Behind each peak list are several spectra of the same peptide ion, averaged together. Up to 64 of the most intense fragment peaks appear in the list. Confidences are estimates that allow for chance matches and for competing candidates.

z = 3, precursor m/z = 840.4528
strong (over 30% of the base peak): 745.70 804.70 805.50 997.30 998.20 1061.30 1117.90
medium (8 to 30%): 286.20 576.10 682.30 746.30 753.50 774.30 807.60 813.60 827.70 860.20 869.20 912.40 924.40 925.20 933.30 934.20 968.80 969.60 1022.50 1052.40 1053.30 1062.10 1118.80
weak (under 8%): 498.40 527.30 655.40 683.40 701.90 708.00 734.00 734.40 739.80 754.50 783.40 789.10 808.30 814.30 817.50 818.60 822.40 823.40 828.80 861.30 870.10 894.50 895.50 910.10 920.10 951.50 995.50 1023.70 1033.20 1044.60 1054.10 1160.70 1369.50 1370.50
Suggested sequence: VWLQGAQEPC(+57.02)TVKPAQVEPLLR (secure)
Modifications: carbamidomethylation on C10
Intensity explained: 56%
Bond coverage: 11 of 21
Taxon: Rattus norvegicus
Fragment ions: [(286.20, "b2"), (498.40, "y4"), (527.30, "b4"), (576.10, "y10++"), (655.40, "b6"), (745.70, "y20+++"), (783.40, "b7"), (804.70, "y14++"), (807.60, "y21+++"), (860.20, "y15-H2O++"), (869.20, "y15++"), (894.50, "b8-H2O"), (912.40, "b8"), (933.30, "y16++"), (968.80, "y17++"), (997.30, "y18++"), (1022.50, "y9"), (1052.40, "y19-H2O++ or y19-NH3++"), (1061.30, "y19++"), (1117.90, "y20++"), (1369.50, "b12"), (1370.50, "b12 13C")]

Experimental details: The sample was sourced from Rattus norvegicus. Fragmentation technique: CID. Fragments were measured at unit resolution, so match them within 0.5 m/z.